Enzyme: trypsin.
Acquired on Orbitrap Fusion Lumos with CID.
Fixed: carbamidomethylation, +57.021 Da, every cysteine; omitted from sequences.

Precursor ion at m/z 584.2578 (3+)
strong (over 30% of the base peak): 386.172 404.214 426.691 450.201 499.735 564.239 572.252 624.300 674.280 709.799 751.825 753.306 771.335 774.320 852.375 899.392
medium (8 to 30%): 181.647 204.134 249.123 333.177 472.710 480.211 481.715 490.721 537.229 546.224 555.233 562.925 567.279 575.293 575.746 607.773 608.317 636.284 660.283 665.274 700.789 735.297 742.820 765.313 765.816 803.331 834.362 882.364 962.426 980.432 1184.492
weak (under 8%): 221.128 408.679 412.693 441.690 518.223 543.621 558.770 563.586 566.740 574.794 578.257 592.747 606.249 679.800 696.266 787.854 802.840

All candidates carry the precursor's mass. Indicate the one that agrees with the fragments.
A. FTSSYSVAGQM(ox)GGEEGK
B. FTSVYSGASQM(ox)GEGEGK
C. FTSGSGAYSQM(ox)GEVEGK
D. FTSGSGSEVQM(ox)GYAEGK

Answer: D, FTSGSGSEVQM(ox)GYAEGK.

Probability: 99%
Peaks accounted for:
m/z 204.134: y2+
m/z 221.128: a2+
m/z 249.123: b2+
m/z 333.177: y3+
m/z 386.172: y7++
m/z 404.214: y4+
m/z 441.690: y8-NH3++
m/z 450.201: y8++
m/z 480.211: b5+
m/z 499.735: y9++
m/z 537.229: b6+
m/z 562.925: prec-CH4SO+++
m/z 567.279: y5+
m/z 578.257: prec-H2O+++
m/z 606.249: b7-H2O+
m/z 607.773: y11++
m/z 624.300: y6+
m/z 636.284: y12++
m/z 679.800: y13++
m/z 735.297: b8-H2O+
m/z 742.820: y15-H2O++
m/z 751.825: y15++
m/z 753.306: b8+
m/z 771.335: y7+
m/z 834.362: b9-H2O+
m/z 852.375: b9+
m/z 882.364: y8-NH3+
m/z 899.392: y8+
m/z 962.426: b10-H2O+
m/z 980.432: b10+
m/z 1184.492: b12+